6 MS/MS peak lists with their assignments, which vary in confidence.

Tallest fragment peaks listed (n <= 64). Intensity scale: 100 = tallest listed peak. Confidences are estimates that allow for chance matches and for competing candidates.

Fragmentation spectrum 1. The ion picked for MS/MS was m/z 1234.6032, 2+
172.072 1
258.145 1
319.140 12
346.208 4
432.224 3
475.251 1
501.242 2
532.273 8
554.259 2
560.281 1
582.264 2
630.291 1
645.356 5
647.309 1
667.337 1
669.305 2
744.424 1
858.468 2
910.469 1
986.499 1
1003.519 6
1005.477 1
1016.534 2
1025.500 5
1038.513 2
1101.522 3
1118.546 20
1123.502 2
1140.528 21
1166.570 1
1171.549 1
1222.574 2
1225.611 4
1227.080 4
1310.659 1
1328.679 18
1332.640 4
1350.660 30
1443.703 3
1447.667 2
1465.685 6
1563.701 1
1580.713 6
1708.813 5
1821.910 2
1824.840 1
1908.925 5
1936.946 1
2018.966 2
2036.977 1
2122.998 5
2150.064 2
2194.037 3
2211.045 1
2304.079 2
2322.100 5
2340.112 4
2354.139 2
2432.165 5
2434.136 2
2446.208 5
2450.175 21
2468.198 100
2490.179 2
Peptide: NGFIQSLKDDPSQSANVLGEAQK + a sodium ion in place of a proton (+21.982 Da) (site open)
Certainty: probable
Other possibilities: n/a
Source protein: Immunoglobulin G-binding protein A (spa, P38507)
Ions assigned: y3 +AQK at 346.208, y4 +E at 475.251, y5 +G at 532.273, y6 +L at 645.356, y7 +V at 744.424, y8 +N at 858.468, y10 +SA at 1016.534, y13 +PSQ at 1328.679, y14 +D(na) at 1465.685, y15 +D at 1580.713, y16 +K at 1708.813, y18 +SL at 1908.925, y19 +Q at 2036.977, y20 +I at 2150.064, y22 +GF at 2354.139, b2 +NG at 172.072, b3 +F at 319.140, b4 +I at 432.224, b5 +Q at 560.281, b6 +S at 647.309, b9 +LKD at 1003.519, b10 +D(na) at 1140.528, b18 at 1936.946, b20 +GE at 2122.998, b21 +A at 2194.037, b22 +Q at 2322.100, y2-NH3 at 258.145, y13-H2O at 1310.659, y14-H2O at 1447.667, y15-NH3 at 1563.701, y19-H2O at 2018.966, b6-NH3 at 630.291, b9-NH3 at 986.499, b10-NH3 at 1123.502, b22-H2O at 2304.079, p at 2468.198

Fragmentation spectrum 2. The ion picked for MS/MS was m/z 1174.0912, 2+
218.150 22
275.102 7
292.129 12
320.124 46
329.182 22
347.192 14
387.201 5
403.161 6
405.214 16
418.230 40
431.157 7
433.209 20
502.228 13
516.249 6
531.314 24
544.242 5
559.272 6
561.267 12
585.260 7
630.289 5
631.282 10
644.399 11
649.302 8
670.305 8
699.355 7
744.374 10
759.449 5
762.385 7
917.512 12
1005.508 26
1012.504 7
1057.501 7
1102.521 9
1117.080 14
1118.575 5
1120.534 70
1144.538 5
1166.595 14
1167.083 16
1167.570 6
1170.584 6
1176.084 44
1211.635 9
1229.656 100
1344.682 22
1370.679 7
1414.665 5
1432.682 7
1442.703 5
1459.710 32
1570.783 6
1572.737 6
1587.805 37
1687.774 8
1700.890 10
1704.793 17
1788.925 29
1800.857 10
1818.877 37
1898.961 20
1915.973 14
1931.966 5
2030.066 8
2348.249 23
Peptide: NGFIQSLKDDPSQSAN(deam)LLAEAK
Certainty: uncertain
Other possibilities: NGFIQSLKDDPSQ(deam)SANLLAEAK, uncertain
Localization is not certain.
Source protein: Immunoglobulin G-binding protein A (spa, P38507)
Ions assigned, assuming the first: y2 +AK at 218.150, y3 +E at 347.192, y4 +A at 418.230, y5 +L at 531.314, y6 +L at 644.399, y9 +SAN(deam) at 917.512, y12 +PSQ at 1229.656, y13 +D at 1344.682, y14 +D at 1459.710, y15 +K at 1587.805, y16 +L at 1700.890, y18 +QS at 1915.973, y21^2+ +GFI at 1117.080, b10 at 1118.575, y3-H2O at 329.182, y12-H2O at 1211.635, y14-NH3 at 1442.703, y15-NH3 at 1570.783, y18-NH3 at 1898.961, b6-NH3 at 630.289

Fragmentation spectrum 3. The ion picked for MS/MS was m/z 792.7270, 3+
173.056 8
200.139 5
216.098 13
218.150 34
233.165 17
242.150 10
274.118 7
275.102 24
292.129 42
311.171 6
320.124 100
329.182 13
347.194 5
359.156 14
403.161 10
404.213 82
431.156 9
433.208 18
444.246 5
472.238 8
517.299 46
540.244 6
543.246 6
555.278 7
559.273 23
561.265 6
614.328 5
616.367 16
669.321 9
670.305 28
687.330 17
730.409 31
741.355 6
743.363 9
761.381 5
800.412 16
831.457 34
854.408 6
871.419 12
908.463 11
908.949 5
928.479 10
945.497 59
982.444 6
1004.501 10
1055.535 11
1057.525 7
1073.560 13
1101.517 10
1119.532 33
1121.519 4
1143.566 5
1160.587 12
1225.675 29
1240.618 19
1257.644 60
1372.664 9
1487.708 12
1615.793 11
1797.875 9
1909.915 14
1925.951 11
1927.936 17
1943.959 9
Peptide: NGFIQSLKDDPSQS(fo)TNVLGEAK
Certainty: uncertain
Other possibilities: n/a
Ions assigned: y2 +AK at 218.150, y3 +E at 347.194, y4 +G at 404.213, y5 +L at 517.299, y6 +V at 616.367, y7 +N at 730.409, y8 +T at 831.457, y13^2+ at 687.330, y17^2+ at 908.949, y2-H2O at 200.139, y3-H2O at 329.182, y9-H2O at 928.479, y10-NH3 at 1057.525, y11-H2O at 1143.566, y12-H2O at 1240.618, y18-NH3 at 1927.936, b10-NH3 at 1101.517, internal-KDD at 359.156, internal-SLKD at 444.246, internal-LKDD at 472.238

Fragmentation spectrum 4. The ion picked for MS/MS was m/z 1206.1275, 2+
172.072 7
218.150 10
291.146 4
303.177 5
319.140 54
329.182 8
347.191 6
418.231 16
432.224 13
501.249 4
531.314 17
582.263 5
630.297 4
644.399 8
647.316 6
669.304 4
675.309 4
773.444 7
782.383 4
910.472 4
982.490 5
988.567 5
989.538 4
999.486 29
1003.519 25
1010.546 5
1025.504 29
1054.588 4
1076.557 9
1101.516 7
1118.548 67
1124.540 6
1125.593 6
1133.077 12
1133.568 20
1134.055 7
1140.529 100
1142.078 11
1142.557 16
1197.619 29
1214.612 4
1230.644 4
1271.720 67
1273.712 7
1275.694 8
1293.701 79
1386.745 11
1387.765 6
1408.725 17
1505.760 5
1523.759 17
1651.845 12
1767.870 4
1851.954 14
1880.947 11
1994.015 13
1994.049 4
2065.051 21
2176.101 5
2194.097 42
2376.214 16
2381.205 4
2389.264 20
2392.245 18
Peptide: NGFIQSLKDDPSVSKEILAEAK and a sodium ion in place of a proton (+21.982 Da), position not fixed by the fragments
Certainty: probable
Other possibilities: n/a
Source protein: Immunoglobulin G-binding protein A (spa, P38507)
Ions assigned: y2 +AK at 218.150, y3 +E at 347.191, y4 +A at 418.231, y5 +L at 531.314, y6 +I at 644.399, y7 +E at 773.444, y9 +SK at 988.567, y12 +PSV at 1271.720, y13 +D(na) at 1408.725, y14 +D at 1523.759, y15 +K at 1651.845, y17 +SL at 1851.954, b2 +NG at 172.072, b3 +F at 319.140, b4 +I at 432.224, b6 +QS at 647.316, b9 +LKD at 1003.519, b10 +D(na) at 1140.529, b16 at 1767.870, b17 +I at 1880.947, b18 +L at 1994.015, b19 +A at 2065.051, b20 +E at 2194.097, b21^2+ +A at 1133.077, y3-H2O at 329.182, y14-H2O at 1505.760, b6-NH3 at 630.297, b20-H2O at 2176.101, a3 at 291.146, p-NH3^2+ at 1197.619

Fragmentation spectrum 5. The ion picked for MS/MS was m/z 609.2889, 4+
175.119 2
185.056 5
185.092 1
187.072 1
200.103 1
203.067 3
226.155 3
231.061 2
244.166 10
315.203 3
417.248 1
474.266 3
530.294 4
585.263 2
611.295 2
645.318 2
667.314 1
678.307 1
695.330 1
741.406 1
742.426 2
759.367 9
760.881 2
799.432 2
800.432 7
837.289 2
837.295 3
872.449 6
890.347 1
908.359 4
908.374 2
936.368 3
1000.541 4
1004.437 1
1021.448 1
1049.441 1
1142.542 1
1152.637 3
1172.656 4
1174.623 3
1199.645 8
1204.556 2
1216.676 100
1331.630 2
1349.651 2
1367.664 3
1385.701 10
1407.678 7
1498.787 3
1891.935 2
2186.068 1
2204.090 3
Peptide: no peptide assigned

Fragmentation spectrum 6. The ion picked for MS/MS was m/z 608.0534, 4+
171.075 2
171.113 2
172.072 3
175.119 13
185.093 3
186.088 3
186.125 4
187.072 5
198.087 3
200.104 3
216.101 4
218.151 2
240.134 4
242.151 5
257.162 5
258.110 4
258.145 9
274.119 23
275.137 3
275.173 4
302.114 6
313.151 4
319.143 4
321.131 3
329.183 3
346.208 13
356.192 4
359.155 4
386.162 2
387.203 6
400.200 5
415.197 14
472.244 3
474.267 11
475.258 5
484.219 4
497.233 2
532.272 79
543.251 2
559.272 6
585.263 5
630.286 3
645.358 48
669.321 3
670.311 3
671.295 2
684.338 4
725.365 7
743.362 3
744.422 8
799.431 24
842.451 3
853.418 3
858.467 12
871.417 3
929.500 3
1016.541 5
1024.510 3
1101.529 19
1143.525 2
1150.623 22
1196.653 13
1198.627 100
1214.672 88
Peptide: NGFIQ(-nh3)SLKDDPSQSANVLGEAQK
Certainty: uncertain
Other possibilities: N(-nh3)GFIQSLKDDPSQSANVLGEAQK, outside chance
Localization is not certain.
Ions assigned, assuming the first: y2 +QK at 275.173, y3 +A at 346.208, y4 +E at 475.258, y5 +G at 532.272, y6 +L at 645.358, y7 +V at 744.422, y8 +N at 858.467, y9 +A at 929.500, y10 +S at 1016.541, b2 +NG at 172.072, b3 +F at 319.143, b5 +IQ(-nh3) at 543.251, b6 +S at 630.286, b7 +L at 743.362, b10 +KDD at 1101.529, y2-H2O at 257.162, y2-NH3 at 258.145, y3-NH3 at 329.183, b3-NH3 at 302.114, b4-NH3 at 415.197, b7-H2O at 725.365, internal-GEA at 258.110, internal-PSQ at 313.151, internal-KDD at 359.155, internal-PSQSAN at 585.263

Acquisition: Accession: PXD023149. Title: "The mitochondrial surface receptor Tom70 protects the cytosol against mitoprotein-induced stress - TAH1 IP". The sample originates from Saccharomyces cerevisiae. The digestion used trypsin. Spectrometer: Q Exactive HF. Charge deconvolution was applied to those fragments whose charge was readable.